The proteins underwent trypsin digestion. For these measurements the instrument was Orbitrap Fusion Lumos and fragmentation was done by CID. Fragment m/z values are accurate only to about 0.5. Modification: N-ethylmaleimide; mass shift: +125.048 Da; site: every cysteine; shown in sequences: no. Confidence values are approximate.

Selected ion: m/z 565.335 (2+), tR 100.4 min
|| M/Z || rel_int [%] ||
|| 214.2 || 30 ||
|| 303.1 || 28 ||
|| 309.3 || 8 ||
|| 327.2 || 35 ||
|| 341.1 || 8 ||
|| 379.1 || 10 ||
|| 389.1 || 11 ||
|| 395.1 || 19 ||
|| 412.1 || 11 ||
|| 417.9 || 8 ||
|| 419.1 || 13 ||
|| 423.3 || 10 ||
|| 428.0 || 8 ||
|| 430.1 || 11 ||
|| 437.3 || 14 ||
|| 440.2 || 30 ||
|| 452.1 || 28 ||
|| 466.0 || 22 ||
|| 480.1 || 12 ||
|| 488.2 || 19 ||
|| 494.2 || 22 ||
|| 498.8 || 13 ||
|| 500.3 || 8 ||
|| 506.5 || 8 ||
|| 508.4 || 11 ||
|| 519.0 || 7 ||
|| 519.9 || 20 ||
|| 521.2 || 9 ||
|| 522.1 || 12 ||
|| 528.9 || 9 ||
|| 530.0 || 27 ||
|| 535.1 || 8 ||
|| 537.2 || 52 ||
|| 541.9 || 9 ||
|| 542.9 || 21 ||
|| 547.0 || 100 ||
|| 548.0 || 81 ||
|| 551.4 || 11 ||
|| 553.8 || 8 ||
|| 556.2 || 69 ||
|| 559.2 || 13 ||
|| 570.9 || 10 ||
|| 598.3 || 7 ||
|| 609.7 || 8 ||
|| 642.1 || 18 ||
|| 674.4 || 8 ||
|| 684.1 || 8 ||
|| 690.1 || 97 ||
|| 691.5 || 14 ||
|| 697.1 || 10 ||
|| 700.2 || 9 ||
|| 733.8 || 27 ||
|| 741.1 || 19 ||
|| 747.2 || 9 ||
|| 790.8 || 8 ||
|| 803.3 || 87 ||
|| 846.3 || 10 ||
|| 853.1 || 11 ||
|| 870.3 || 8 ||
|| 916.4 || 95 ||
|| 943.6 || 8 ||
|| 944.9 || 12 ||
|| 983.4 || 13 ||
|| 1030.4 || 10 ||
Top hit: VNLLMAVLEK - 0.99
Formula: C51H92N12O14S
Backbone bonds with an ion: 8 of 9
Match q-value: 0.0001
Precursor neutral mass: 1128.655 Da
Order taken from the database: L8-E9
Identified fragments: [(389.1, "y3"), (488.2, "y4"), (559.2, "y5"), (690.1, "y6"), (803.3, "y7"), (916.4, "y8"), (1030.4, "y9"), (214.2, "b2"), (327.2, "b3"), (440.2, "b4"), (642.1, "b6"), (983.4, "b9"), (309.3, "b3-H2O"), (412.1, "a4"), (556.2, "p-H2O(2+)")]